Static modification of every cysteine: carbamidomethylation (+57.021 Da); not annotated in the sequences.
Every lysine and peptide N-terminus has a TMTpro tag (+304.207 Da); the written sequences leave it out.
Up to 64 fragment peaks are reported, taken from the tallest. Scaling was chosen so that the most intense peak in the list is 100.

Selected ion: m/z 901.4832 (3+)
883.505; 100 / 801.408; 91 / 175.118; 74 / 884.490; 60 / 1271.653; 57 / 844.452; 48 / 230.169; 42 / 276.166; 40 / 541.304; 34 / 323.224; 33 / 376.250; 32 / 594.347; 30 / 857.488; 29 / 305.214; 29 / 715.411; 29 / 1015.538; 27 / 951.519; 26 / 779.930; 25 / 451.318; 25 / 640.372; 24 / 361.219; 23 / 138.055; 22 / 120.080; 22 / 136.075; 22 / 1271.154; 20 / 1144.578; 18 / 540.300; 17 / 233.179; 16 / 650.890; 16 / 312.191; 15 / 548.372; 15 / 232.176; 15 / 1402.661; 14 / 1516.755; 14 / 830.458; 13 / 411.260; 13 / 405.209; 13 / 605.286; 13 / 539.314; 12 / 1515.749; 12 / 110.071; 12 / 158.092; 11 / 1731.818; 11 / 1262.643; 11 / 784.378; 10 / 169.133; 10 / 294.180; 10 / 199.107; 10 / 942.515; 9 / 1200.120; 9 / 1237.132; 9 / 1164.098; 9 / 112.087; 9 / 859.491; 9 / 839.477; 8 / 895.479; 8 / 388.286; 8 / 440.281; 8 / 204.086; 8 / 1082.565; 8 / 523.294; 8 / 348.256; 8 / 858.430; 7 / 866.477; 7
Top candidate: AYKSELEEQ[Deamidated]LTPVAEETR
Certainty: 0.99
Runners-up: none in contention
PTMs: deamidation on Q9; Calculated mass: 2701.4307 Da; Matched intensity: 51%; Bonds covered: 13 of 17; Source protein: Apolipoprotein E (APOE, P02649); Location: 91-108; Neutral mass: 2701.428 Da
Peak annotations:
883.505; 100 ? / 801.408; 91 y7 / 175.118; 74 y1 / 884.490; 60 ? / 1271.653; 57 ? / 844.452; 48 b9++ / 230.169; 42 ? / 276.166; 40 y2 / 541.304; 34 ? / 323.224; 33 ? / 376.250; 32 b1 / 594.347; 30 b5++ / 857.488; 29 ? / 305.214; 29 tag ion / 715.411; 29 b7++ / 1015.538; 27 y9 / 951.519; 26 b11++ / 779.930; 25 b8++ / 451.318; 25 ? / 640.372; 24 ? / 361.219; 23 ? / 138.055; 22 ? / 120.080; 22 ? / 136.075; 22 imm. Y / 1271.154; 20 ? / 1144.578; 18 y10 / 540.300; 17 ? / 233.179; 16 ? / 650.890; 16 b6++ / 312.191; 15 int(LTP) / 548.372; 15 ? / 232.176; 15 ? / 1402.661; 14 y12 / 1516.755; 14 y13 iso1 / 830.458; 13 ? / 411.260; 13 int(LTPV) / 405.209; 13 y3 / 605.286; 13 y5 / 539.314; 12 b2 / 1515.749; 12 y13 / 110.071; 12 ? / 158.092; 11 y1-NH3 / 1731.818; 11 y15 / 1262.643; 11 ? / 784.378; 10 y7-NH3 / 169.133; 10 ? / 294.180; 10 int(LTP-H2O) / 199.107; 10 int(TP) / 942.515; 9 b11-H2O++ / 1200.120; 9 ? / 1237.132; 9 ? / 1164.098; 9 y17++ / 112.087; 9 imm. R-NH3 / 859.491; 9 ? / 839.477; 8 ? / 895.479; 8 p-H2O+++ / 388.286; 8 ? / 440.281; 8 ? / 204.086; 8 ? / 1082.565; 8 y16++ / 523.294; 8 ? / 348.256; 8 a1 / 858.430; 7 ? / 866.477; 7 ?

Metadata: Sample from Homo sapiens. Digestion protease: trypsin. How were the spectra acquired? On Orbitrap Exploris 480, using HCD.